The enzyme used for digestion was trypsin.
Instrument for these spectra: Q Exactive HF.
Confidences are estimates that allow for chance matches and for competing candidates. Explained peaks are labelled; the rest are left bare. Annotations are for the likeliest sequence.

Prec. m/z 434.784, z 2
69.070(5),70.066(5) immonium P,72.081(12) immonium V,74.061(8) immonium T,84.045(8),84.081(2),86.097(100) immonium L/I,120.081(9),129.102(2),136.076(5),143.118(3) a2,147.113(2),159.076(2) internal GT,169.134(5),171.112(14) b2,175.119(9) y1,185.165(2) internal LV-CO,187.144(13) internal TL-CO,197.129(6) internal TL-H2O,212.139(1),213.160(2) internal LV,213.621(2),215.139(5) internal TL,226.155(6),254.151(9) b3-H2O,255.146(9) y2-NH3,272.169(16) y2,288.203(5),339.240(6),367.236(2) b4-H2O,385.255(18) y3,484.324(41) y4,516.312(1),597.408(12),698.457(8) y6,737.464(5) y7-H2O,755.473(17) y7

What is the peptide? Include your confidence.
IGTLVLPR
Estimated confidence: confident, 99%